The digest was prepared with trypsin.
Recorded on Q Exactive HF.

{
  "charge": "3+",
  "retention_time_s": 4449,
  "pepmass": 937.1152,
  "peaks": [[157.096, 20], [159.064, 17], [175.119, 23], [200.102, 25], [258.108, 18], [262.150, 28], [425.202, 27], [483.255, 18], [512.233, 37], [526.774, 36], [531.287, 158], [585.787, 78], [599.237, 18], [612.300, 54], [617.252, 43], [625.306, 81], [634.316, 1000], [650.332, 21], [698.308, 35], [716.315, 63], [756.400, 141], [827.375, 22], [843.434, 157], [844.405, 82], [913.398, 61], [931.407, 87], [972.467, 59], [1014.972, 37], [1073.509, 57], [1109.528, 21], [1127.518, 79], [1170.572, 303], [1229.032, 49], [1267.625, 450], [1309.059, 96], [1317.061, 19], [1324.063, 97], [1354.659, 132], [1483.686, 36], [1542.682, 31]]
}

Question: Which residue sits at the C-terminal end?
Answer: It is arginine (R).

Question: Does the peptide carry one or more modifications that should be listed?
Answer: Modifications to report: none.

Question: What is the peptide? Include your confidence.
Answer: AGSSGEQVQSPVAQESPPTESPQPATSR (near certain, 99%)

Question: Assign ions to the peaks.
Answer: 175.119 [y1] | 200.102 [int AQ] | 258.108 [int EQ] | 262.150 [y2] | 425.202 [int PPTE] | 512.233 [int PPTES] | 531.287 [y5] | 585.787 [y11++] | 599.237 [b7-H2O] | 612.300 [int PVAQES] | 617.252 [b7] | 625.306 [y12-H2O++] | 634.316 [y12++] | 698.308 [b8-H2O] | 716.315 [b8] | 756.400 [y7] | 843.434 [y8] | 913.398 [b10-H2O] | 931.407 [b10] | 972.467 [y9] | 1073.509 [y10] | 1109.528 [b12-H2O] | 1127.518 [b12] | 1170.572 [y11] | 1267.625 [y12] | 1354.659 [y13] | 1483.686 [y14] | 1542.682 [b16]